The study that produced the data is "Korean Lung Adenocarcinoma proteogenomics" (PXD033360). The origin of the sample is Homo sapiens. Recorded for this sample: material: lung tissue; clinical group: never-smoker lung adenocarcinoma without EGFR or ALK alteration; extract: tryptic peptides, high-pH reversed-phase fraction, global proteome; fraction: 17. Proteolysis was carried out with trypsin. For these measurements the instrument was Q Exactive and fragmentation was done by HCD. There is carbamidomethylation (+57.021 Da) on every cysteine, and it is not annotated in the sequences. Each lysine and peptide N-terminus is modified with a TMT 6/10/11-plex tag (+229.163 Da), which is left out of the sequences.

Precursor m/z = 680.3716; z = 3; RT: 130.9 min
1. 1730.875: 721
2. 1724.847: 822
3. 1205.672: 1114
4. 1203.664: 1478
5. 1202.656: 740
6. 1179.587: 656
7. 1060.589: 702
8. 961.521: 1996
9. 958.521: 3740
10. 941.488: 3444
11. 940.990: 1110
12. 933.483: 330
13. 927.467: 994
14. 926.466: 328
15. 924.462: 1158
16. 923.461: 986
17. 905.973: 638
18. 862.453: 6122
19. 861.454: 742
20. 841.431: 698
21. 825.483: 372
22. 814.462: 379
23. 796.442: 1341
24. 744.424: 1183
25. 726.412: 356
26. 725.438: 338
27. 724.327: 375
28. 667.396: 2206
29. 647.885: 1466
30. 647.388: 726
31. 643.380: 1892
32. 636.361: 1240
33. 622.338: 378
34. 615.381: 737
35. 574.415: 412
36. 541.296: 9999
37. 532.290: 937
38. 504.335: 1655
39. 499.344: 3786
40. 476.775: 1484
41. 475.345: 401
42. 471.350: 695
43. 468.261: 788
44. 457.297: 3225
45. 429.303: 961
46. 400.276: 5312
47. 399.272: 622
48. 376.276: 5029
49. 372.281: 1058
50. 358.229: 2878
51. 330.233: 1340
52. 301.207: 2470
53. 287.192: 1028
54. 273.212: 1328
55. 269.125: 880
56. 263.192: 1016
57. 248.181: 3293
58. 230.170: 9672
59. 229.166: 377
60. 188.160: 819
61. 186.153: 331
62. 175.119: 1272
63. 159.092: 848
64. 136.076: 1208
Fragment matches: 376.276 (y1), 504.335 (y2), 667.396 (y3), 796.442 (y4), 476.775 (y5²⁺), 541.296 (y6²⁺), 287.192 (b1), 358.229 (b2), 457.297 (b3), 643.380 (b4), 744.424 (b5), 958.521 (b7), 622.338 (b9²⁺), 468.261 (y5-NH3²⁺), 532.290 (y6-H2O²⁺), 1179.587 (y7-NH3), 726.412 (b5-H2O), 825.483 (b6-H2O), 330.233 (a2), 429.303 (a3), 615.381 (a4), 136.076 (imm Y), 159.092 (imm W), 230.170 (intact tag)
Call: GAVWTVDEREYQK
Reliability: 0.99
Elemental formula: C86[13C]8H145N21[15N]2O27
Mass error: +2.0 ppm
Bonds covered: 11 of 12
Source protein: Forkhead box protein P4 (FOXP4, Q8IVH2)
Position in protein: 533-545
Measured neutral mass: 2038.093 Da